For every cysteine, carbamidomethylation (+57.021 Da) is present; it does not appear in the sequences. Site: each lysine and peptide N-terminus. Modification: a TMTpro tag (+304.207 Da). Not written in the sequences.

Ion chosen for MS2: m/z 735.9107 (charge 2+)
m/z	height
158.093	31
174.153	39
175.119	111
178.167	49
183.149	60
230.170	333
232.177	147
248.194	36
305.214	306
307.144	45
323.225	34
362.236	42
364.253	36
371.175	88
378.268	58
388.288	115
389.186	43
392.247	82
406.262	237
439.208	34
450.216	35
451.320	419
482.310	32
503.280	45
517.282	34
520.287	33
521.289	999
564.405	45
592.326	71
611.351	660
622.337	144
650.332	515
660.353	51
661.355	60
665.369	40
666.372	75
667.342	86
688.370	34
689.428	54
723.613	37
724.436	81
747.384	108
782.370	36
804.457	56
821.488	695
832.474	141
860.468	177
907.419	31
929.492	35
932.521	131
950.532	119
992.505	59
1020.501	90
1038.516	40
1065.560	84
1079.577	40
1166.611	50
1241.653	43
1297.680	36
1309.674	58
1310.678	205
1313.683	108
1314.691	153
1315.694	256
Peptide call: TDEPICK [99%]
Mods: only the fixed ones | Calculated mass: 1469.8045 Da | Precursor mass error: +1.6 ppm | Intensity explained: 63% | Bonds covered: 6 of 6 | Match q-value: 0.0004 | Observed mass: 1469.807 Da
Peak assignments:
451.320 → y1+
611.351 → y2+
724.436 → y3+
821.488 → y4+
950.532 → y5+
1065.560 → y6+
406.262 → b1+
521.289 → b2+
650.332 → b3+
747.384 → b4+
860.468 → b5+
1020.501 → b6+
804.457 → y4-NH3+
932.521 → y5-H2O+
503.280 → b2-H2O+
378.268 → a1+
622.337 → a3+
832.474 → a5+
992.505 → a6+
371.175 → internal-PIC
305.214 → whole tag

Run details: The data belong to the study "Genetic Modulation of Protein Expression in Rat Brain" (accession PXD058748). The sample originates from Rattus norvegicus. Experimental condition: material: whole brain. The protease here was trypsin. Fragment spectra were generated by HCD and measured on Orbitrap Fusion.